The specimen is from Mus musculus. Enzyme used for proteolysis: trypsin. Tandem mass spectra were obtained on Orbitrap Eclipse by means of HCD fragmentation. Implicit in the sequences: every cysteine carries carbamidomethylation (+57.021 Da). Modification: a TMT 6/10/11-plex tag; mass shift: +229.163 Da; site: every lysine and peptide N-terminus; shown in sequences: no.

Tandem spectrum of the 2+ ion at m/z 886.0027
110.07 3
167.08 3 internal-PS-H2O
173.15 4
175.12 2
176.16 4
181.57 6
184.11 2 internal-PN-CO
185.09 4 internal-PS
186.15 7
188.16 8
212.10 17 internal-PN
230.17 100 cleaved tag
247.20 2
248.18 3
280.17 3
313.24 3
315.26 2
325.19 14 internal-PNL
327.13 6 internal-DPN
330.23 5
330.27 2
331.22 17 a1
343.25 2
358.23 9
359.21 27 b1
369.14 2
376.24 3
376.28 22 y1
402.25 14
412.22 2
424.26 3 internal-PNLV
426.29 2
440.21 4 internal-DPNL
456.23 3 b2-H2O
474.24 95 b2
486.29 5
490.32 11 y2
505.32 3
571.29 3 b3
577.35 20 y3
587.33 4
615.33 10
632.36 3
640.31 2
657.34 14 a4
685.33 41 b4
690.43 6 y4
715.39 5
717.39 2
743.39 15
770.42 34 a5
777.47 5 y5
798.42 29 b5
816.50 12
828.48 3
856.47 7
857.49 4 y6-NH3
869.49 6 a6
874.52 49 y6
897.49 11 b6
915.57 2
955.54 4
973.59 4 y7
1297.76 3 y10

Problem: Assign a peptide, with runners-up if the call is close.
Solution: EDPNLVPSISNK (99%)